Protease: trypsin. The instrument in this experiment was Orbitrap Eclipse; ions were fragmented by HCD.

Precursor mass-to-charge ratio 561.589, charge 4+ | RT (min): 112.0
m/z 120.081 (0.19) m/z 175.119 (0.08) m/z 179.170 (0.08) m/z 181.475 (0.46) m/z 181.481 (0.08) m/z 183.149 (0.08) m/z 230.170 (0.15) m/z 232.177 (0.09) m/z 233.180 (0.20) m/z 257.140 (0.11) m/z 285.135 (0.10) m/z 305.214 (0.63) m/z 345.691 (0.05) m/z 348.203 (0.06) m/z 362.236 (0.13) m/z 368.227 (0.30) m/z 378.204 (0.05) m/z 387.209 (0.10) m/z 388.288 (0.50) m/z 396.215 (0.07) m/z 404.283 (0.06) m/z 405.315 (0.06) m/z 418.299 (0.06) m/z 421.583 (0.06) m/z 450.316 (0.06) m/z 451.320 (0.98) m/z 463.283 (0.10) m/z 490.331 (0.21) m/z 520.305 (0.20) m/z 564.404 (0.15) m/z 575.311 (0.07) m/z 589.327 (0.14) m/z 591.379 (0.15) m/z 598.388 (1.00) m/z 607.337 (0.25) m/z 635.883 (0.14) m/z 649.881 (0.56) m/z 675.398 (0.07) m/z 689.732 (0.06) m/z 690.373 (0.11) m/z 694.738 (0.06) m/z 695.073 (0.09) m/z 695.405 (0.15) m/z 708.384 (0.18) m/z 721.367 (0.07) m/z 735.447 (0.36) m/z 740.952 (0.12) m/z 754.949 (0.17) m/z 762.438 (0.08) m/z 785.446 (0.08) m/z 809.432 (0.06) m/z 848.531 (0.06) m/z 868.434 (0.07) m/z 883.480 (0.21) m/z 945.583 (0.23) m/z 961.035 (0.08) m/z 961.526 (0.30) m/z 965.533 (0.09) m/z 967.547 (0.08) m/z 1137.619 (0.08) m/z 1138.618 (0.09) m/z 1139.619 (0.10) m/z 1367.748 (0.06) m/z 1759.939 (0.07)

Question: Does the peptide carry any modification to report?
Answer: Yes. On the peptide: a TMTpro tag on the N-terminus, a TMTpro tag on K8 and a TMTpro tag on K13.

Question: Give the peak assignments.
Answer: y1 at 451.320 | y2 at 598.388 | y3 at 735.447 | y3²⁺ at 368.227 | y4 at 848.531 | y5 at 945.583 | b1 at 362.236 | b2 at 463.283 | b3 at 520.305 | b4 at 607.337 | b5 at 708.384 | b6 at 809.432 | b8²⁺ at 649.881 | b10²⁺ at 754.949 | b4-H2O at 589.327 | b5-H2O at 690.373 | int HF-CO at 257.140 | int HF at 285.135 | int PLH at 348.203 | int GK(+304.21) at 490.331 | int TGK(+304.21) at 591.379 | immonium F at 120.081 | intact tag at 305.214

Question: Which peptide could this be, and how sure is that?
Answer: (+304.21)-GTGSTTGK(+304.21)PLHFK(+304.21) [99%]

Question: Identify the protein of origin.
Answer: Peptidyl-prolyl cis-trans isomerase D (Ppid, Q9CR16, Mus musculus), residues 57 to 69.